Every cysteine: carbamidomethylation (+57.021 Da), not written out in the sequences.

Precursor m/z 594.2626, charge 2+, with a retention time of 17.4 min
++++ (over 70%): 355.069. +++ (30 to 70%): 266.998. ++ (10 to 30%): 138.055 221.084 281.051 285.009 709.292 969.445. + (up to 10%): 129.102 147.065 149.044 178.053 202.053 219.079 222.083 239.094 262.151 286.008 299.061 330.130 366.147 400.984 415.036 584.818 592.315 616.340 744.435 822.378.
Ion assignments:
ion	m/z
b2	219.079
y2	262.151
b3	366.147
y6	709.292
y7	822.378
y8	969.445
Proposed sequence: AM(+15.99)FITCADSR, probability 0.90
Modified residues: oxidation on M2; Theoretical neutral mass: 1186.5111 Da; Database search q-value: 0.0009; Measured neutral mass: 1186.511 Da

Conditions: Metaproteomic analysis of biological traces recovered from historical garments to identify proteins from humans, microbes and other organisms. Thirteen textile samples were analysed. Sample details: material: biological traces on historical clothing; extract: SDS-PAGE single band, trypsin digest. Enzyme: trypsin. The experiment used Orbitrap Astral as its mass spectrometer.